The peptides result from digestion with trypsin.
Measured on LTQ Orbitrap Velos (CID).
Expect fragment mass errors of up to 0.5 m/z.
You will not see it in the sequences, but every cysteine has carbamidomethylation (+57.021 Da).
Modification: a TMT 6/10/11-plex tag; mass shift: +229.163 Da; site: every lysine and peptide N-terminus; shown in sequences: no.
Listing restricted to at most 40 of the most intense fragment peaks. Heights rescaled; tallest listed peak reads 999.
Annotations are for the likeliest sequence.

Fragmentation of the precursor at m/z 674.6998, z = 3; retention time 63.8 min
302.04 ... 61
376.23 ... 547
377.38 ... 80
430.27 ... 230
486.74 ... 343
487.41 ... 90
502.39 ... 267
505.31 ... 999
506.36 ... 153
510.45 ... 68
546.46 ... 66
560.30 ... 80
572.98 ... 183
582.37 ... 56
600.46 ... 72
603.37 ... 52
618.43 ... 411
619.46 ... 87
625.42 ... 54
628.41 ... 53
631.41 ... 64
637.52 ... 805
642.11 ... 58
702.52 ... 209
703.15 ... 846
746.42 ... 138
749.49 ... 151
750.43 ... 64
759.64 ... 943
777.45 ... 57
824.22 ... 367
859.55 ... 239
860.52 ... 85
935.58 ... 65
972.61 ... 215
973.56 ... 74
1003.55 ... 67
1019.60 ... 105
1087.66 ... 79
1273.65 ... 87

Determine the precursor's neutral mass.
2021.078 Da, found by subtracting 1.00728 from the m/z and multiplying the difference by 3.

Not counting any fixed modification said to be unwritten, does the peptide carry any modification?
No, none to report.

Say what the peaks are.
- 376.23: y1
- 377.38: y1+i
- 430.27: b7^2
- 486.74: b8^2
- 505.31: y2
- 506.36: y2+i
- 560.30: b4
- 572.98: b10^2
- 582.37: y8^2
- 600.46: y3-H2O
- 603.37: a5
- 618.43: y3
- 619.46: y3+i
- 628.41: b11-H2O^2
- 631.41: b5
- 637.52: b11^2
- 703.15: b12^2
- 746.42: b6
- 749.49: y4
- 759.64: b13^2
- 824.22: b14^2
- 859.55: b7
- 935.58: y6
- 972.61: b8
- 973.56: b8+i
- 1087.66: b9
- 1273.65: b11

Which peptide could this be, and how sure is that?
SATAADIIDGEMLEK
Reliability: almost certain, 99%